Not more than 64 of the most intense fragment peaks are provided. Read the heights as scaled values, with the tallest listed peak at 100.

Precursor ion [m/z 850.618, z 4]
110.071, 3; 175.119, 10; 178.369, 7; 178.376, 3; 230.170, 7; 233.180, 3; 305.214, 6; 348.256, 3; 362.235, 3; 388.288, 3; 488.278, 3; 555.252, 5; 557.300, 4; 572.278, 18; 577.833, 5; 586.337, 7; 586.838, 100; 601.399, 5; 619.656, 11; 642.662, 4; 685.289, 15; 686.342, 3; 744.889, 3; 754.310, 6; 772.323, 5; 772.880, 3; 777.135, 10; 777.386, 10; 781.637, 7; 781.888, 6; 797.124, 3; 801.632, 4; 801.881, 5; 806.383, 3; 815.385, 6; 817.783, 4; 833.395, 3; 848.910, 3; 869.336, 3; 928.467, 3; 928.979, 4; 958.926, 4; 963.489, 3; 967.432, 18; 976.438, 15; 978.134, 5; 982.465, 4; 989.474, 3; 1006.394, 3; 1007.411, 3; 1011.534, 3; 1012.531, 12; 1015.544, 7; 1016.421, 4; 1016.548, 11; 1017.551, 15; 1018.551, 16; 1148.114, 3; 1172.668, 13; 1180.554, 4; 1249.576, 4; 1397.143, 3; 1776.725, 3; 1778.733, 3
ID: [TMTpro]-GGS[Phospho]S[Phospho]EELHDS[Phospho]PRDNSDPAK[TMTpro]PGNER
Match probability: 55%
Neutral mass: 3398.443 Da
Assigned peaks: immonium H at 110.071, y1 at 175.119, whole tag at 305.214, b1 at 362.235, b3-H3PO4 at 488.278, y5-NH3 at 555.252, y5 at 572.278, y8-H2O²⁺ at 577.833, y8²⁺ at 586.838, internal PAK[TMTpro] at 601.399, y14³⁺ at 619.656, internal PRDNSD at 685.289, y11²⁺ at 744.889, y14²⁺ at 928.979, y15-H3PO4²⁺ at 963.489, y8 at 1172.668

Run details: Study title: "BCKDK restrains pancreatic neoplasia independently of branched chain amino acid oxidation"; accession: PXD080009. The sample derives from Mus musculus. The sample: material: pancreas tissue; extract: phosphopeptide enrichment (Fe-NTA). Protein digestion was performed with trypsin. Spectra were acquired by HCD fragmentation; the instrument was Orbitrap Fusion Lumos.